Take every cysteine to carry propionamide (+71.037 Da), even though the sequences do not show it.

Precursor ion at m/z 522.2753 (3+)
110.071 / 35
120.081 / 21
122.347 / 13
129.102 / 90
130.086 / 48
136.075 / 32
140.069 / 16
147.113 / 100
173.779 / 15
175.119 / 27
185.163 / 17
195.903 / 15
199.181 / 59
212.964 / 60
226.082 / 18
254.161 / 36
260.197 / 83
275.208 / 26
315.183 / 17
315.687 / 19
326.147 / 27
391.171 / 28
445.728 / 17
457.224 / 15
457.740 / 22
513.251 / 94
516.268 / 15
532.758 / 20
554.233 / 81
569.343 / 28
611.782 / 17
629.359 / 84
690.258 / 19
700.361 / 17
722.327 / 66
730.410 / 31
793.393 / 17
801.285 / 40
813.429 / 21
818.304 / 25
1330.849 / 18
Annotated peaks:
147.113  y1
129.102  y1-H2O
629.359  y5
554.233  b4
722.327  b6
130.086  y1-NH3
110.071  immonium H
136.075  immonium Y
730.410  y6
391.171  b3
326.147  b5^2+
275.208  y2
315.183  y5^2+
516.268  p-H2O^3+
Peptide matches:
* [Formyl]-PHQYPALTPEQKK - fairly confident, 90%
Calculated monoisotopic mass: 1563.8045 Da
Share of listed intensity explained: 47%
Organism: Bos taurus
Precursor neutral mass: 1563.804 Da
Residues the ladder does not order: P1-Q3, P9-Q11

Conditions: The biological source of the sample is Bos taurus. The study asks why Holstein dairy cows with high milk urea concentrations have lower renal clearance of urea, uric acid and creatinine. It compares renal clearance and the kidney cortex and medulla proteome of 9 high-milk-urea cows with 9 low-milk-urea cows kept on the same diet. Sample details: strain: German Holstein; material: kidney cortex and medulla; medium: total mixed ration, 15% crude protein. The peptides come from proteins digested with trypsin. The experiment used Q Exactive HF as its mass spectrometer.